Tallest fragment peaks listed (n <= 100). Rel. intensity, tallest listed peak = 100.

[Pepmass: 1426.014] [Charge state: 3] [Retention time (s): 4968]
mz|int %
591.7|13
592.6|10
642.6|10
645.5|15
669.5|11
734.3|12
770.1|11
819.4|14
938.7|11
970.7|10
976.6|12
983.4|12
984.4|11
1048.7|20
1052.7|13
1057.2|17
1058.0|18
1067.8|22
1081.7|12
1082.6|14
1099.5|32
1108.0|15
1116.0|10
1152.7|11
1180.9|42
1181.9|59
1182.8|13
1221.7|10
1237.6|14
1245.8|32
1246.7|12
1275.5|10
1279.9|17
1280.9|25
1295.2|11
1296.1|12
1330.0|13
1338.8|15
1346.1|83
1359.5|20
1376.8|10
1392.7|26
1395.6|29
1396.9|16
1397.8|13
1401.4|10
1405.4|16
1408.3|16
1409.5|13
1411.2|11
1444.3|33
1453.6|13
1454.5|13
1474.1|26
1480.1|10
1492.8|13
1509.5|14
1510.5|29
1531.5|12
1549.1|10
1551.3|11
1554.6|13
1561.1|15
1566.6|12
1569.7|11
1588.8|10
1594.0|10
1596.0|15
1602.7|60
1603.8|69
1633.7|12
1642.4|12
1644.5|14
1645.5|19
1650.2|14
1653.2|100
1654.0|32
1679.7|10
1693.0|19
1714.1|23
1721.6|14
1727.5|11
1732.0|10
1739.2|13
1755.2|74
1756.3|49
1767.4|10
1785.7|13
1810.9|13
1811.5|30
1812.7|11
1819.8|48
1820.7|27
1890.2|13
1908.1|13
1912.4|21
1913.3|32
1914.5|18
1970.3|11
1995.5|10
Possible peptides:
#1 ISSYGEEGFTGELDVTVEFTFTDNN[Deamidated]ELVIEYLATTNKK via the M+1 peak (possible)
#2 ISSYGEEGFTGELDVTVEFTFTDN[Deamidated]NELVIEYLATTNKK via the M+1 peak (unlikely)
Measured neutral mass: 4275.020 Da (M+1 peak)
Assignments (best match): y5 (591.7), y8 (938.7), y9 (1067.8), y10 (1180.9), y11 (1279.9), y20²⁺ (1181.9), y22²⁺ (1296.1), y23²⁺ (1346.1), y25²⁺ (1453.6), y28²⁺ (1602.7), y29²⁺ (1653.2), y31²⁺ (1755.2), y32²⁺ (1819.8), y34²⁺ (1913.3), b9 (970.7), b20²⁺ (1081.7), y19-H2O²⁺ (1099.5), b29-H2O²⁺ (1596.0)

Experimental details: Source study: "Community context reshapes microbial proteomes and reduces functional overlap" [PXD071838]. Proteolysis was carried out with trypsin. Fragmentation used: CID. Fragment tolerance: 0.5 m/z.